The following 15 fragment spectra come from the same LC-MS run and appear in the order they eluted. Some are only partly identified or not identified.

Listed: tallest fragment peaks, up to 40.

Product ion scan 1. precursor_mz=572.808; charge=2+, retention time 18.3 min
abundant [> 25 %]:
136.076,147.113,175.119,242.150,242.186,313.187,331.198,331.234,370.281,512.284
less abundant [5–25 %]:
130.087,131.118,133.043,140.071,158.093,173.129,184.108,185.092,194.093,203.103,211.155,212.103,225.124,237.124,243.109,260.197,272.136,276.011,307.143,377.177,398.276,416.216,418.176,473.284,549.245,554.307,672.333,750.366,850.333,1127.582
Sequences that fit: {"RVSEAELANR": "60%", "something unlisted": "40%"}
Assigned peaks:
* 158.093 = y(1)-17
* 175.119 = y(1)
* 272.136 = y(2)-17
* 473.284 = y(4)
* 672.333 = b(6)

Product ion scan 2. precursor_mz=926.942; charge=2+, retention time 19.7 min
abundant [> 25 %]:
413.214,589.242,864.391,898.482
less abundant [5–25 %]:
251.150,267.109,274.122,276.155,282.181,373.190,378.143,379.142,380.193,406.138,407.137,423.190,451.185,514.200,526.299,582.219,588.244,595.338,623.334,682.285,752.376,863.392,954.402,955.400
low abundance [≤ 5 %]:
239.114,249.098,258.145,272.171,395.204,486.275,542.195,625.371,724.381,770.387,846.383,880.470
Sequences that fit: no peptide assigned

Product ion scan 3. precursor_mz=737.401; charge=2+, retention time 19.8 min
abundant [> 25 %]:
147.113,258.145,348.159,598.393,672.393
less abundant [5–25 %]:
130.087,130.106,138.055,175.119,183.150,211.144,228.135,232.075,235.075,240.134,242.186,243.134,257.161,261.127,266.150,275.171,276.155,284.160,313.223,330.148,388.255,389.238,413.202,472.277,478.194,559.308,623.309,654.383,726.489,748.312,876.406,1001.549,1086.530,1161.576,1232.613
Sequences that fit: {"LKAC[+57.0215]C[+57.0215]DKPLLQK": "99%"}
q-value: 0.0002
Protein's organism: Equus caballus
Stretches of unproven order: L1-K2, C5-D6, P8-L9
Assigned peaks:
* 130.087 = y(1)-17
* 147.113 = y(1)
* 242.186 = b(2)
* 257.161 = y(2)-18
* 258.145 = y(2)-17
* 275.171 = y(2)
* 313.223 = b(3)
* 388.255 = y(3)
* 598.393 = y(5)
* 726.489 = y(6)
* 748.312 = b(6)
* 876.406 = b(7)
* 1001.549 = y(8)
* 1161.576 = y(9)
* 1232.613 = y(10)

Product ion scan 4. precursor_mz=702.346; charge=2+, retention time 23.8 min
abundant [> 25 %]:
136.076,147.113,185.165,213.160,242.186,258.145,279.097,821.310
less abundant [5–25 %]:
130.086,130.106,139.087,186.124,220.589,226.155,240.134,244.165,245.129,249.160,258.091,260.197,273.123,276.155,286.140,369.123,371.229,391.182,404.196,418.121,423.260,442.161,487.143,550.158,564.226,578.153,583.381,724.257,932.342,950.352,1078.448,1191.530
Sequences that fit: unassigned

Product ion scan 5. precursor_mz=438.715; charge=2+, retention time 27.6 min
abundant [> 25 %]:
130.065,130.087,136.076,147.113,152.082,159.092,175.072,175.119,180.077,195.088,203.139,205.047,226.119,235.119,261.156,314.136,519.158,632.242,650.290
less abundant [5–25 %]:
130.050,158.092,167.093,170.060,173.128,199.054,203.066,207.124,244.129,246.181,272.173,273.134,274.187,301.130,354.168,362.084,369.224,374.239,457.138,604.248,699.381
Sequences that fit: {"DSNWINK": "85%", "something unlisted": "15%"}
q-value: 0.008
Protein's organism: Equus caballus
Stretches of unproven order: D1-S2, N3-W4
Assigned peaks:
* 130.087 = y(1)-17
* 147.113 = y(1)
* 159.092 = imm W
* 175.072 = a(2)
* 203.066 = b(2)
* 244.129 = y(2)-17
* 261.156 = y(2)
* 374.239 = y(3)

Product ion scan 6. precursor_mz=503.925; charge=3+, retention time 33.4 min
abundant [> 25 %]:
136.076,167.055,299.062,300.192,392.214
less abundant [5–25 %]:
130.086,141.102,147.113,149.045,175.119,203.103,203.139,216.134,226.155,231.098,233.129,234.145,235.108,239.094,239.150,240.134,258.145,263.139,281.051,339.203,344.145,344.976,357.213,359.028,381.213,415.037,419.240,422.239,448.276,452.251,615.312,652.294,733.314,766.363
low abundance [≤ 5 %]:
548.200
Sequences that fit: unidentified

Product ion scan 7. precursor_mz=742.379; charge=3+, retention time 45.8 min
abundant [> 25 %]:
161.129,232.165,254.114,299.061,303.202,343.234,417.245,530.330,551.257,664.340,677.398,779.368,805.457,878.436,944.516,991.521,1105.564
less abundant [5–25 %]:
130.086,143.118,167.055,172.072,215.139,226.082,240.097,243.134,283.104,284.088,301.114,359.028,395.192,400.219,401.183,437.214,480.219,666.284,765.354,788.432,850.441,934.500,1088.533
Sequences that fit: not identified

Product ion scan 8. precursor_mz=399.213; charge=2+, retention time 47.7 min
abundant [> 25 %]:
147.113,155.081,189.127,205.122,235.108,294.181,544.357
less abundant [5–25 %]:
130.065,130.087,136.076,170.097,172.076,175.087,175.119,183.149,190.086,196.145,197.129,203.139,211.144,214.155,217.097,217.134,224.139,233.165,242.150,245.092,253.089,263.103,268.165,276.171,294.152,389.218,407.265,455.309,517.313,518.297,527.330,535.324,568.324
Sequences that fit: no confident match

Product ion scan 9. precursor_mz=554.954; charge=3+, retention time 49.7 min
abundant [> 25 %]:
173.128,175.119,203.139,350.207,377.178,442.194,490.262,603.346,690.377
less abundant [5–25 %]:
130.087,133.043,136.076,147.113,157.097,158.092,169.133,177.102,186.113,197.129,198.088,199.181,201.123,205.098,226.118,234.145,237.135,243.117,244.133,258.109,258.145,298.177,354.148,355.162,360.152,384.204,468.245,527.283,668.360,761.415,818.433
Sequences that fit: unassigned

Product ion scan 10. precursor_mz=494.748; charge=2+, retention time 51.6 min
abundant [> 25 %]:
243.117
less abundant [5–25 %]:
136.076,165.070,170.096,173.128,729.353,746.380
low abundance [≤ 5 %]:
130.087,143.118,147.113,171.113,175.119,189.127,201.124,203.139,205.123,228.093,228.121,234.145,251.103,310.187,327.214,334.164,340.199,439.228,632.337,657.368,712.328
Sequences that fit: none found

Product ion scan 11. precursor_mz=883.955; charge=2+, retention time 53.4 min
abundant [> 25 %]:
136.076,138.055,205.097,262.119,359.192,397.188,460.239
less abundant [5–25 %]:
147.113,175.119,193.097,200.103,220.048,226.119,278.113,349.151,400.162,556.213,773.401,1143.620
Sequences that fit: {"FGGYAQSGLLAEITPDK": "90%"}
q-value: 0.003
Protein's organism: Escherichia coli
Stretches of unproven order: F1-G2, Y4-Q6, S7-L10, A11-I13, P15-D16
Assigned peaks:
* 136.076 = imm Y
* 147.113 = y(1)
* 200.103 = int. AQ
* 205.097 = b(2)
* 262.119 = b(3)
* 278.113 = int. GGY
* 349.151 = int. GGYA
* 359.192 = y(3)
* 460.239 = y(4)
* 773.401 = y(7)
* 1143.620 = y(11)

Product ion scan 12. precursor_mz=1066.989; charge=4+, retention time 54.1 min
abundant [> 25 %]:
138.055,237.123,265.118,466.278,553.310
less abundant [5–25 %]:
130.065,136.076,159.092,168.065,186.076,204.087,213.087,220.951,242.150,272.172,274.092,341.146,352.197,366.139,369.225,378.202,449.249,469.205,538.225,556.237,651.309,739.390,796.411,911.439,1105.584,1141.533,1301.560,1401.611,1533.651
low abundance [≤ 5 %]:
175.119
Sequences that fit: {"TYLQGESVKVEC[+57.0215]YSGYSLPDQQSLMTC[+57.0215]TENGWSPPPR": "90%"}
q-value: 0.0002
Protein's organism: Equus caballus
Stretches of unproven order: T1-Y2, Q4-V10, E11-M25, T26-N30
Assigned peaks:
* 136.076 = imm Y
* 159.092 = imm W
* 175.119 = y(1)
* 213.087 = int. PD
* 237.123 = a(2)
* 242.150 = int. LQ
* 265.118 = b(2)
* 272.172 = y(2)
* 341.146 = int. PDQ
* 352.197 = y(3)-17
* 369.225 = y(3)
* 378.202 = b(3)
* 449.249 = y(4)-17
* 466.278 = y(4)
* 469.205 = int. PDQQ
* 553.310 = y(5)
* 556.237 = int. PDQQS
* 739.390 = y(6)
* 796.411 = y(7)
* 1105.584 = b(10)
* 1401.611 = y(12)

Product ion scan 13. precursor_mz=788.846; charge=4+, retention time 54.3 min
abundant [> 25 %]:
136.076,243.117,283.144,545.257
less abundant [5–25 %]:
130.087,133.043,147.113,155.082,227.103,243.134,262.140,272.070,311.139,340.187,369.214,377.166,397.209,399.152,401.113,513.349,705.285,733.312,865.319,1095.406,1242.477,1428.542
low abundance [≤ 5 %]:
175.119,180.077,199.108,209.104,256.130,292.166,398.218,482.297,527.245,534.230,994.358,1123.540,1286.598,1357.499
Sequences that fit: no peptide assigned

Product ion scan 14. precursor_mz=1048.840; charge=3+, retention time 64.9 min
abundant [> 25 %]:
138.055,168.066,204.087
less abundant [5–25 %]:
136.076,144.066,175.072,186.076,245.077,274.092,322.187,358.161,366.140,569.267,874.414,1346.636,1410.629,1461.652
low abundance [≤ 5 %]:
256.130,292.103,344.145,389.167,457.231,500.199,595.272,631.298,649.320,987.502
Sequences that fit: {"SSVDELVGIDYSLLKDPAASASNLDM[+15.9949]DFR": "60%", "something unlisted": "40%"}
Assigned peaks:
* 136.076 = imm Y
* 175.072 = b(2)
* 256.130 = b(3)-18
* 322.187 = y(2)
* 389.167 = b(4)
* 500.199 = b(5)-18
* 631.298 = b(6)
* 987.502 = b(19)^2
* 1346.636 = y(13)-64
* 1410.629 = y(13)
* 1461.652 = y(14)-64

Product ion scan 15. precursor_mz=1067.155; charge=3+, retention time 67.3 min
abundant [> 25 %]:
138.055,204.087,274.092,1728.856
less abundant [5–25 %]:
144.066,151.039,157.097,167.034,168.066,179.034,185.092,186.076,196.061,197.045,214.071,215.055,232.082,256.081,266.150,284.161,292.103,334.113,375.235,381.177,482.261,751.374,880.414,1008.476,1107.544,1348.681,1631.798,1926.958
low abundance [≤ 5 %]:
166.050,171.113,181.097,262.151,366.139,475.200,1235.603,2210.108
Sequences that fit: not identified

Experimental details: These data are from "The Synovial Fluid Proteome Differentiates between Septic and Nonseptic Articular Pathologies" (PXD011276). The sample derives from Equus caballus. Synovial fluid treated with hyaluronidase, low-abundance proteins enriched with ProteoMiner beads, on-bead trypsin digestion with RapiGest; nano-LC C18 2 h gradient, Q Exactive HF positive DDA top12 HCD; Progenesis QI label-free quantification. Sample conditions: material: synovial fluid; health: osteochondrosis; extract: ProteoMiner low-abundance protein enrichment, on-bead tryptic digest. Enzyme: trypsin.